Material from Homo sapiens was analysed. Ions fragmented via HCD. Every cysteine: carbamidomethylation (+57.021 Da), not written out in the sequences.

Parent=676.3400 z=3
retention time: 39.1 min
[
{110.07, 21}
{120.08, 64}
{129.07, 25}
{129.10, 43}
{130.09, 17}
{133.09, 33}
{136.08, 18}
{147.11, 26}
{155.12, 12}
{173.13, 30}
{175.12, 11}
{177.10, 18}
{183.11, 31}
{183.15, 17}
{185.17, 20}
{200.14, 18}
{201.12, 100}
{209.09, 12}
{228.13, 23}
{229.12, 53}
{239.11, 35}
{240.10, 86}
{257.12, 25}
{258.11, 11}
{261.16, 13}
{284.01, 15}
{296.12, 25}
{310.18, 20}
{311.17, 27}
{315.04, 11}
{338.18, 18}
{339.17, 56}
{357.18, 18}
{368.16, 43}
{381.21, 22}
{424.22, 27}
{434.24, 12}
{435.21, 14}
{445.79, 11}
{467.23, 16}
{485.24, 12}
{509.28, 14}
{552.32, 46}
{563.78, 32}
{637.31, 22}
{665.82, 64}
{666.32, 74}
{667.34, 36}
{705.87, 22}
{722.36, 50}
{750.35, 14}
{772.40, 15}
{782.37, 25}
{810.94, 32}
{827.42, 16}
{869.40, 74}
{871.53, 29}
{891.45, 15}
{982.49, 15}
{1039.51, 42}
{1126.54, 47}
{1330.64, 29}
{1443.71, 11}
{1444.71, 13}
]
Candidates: {"VEQQVIGFSGLSDDKNYK": 0.99}
Molecular formula: C89H139N23O31; Theoretical neutral mass: 2026.0007 Da; Error: -1.3 ppm; Explained intensity: 68%; Backbone bonds with an ion: 16 of 17; Protein: BAG family molecular chaperone regulator 5 (BAG5, Q9UL15); Protein's organism: Homo sapiens
Ions assigned: 201.12 a2 | 240.10 int. EQ-H2O | 869.40 y7 | 666.32 y12^2+i | 665.82 y12^2 | 120.08 immonium F | 339.17 b3-H2O | 229.12 b2 | 722.36 y13^2 | 1126.54 y10 | 552.32 y4 | 129.10 y1-H2O | 1039.51 y9 | 667.34 y5 | 563.78 y10^2 | 1330.64 y12 | 424.22 y3 | 147.11 y1 | 257.12 int. QQ | 782.37 y6 | 228.13 int. QV | 637.31 y11^2 | 310.18 y2 | 136.08 immonium Y | 200.14 int. QV-CO | 357.18 b3 | 130.09 y1-NH3 | 827.42 y15-NH3^2 | 467.23 b4-H2O | 891.45 y16-NH3^2 | 982.49 y8 | 435.21 y7^2 | 1444.71 y13+i | 485.24 b4 | 258.11 int. EQ | 1443.71 y13